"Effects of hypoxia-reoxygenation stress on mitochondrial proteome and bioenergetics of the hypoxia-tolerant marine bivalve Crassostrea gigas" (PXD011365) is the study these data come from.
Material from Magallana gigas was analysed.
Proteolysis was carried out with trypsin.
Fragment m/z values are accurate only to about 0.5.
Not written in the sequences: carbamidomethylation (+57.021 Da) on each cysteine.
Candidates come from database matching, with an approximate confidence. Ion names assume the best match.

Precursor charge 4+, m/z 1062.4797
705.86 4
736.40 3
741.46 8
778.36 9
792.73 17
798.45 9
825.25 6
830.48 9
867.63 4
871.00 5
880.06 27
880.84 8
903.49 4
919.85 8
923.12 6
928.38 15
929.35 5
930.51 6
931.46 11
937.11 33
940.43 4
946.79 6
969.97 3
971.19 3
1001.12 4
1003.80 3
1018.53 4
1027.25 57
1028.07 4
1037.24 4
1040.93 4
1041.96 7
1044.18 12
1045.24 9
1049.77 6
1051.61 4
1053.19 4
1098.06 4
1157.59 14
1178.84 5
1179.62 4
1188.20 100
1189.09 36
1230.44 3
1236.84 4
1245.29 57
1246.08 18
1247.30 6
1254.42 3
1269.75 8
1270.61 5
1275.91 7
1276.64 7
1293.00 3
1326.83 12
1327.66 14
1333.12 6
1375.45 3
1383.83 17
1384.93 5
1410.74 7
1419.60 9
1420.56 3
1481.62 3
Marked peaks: 778.36 b7 | 792.73 y22³⁺ | 798.45 b14²⁺ | 830.48 y23³⁺ | 880.06 b15²⁺ | 903.49 y9 | 937.11 b16²⁺ | 1018.53 y10 | 1157.59 y31³⁺ | 1188.20 y22²⁺ | 1230.44 b11-NH3 | 1245.29 y23²⁺ | 1293.00 b22²⁺ | 1326.83 y24²⁺ | 1383.83 y25²⁺ | 1419.60 y26²⁺ | 1481.62 b13
Leading candidate: GHVEPEEPQEDYANYNPDQNEEESSVNKN[Deamidated]GLSIADSLK
Confidence in the match: 0.75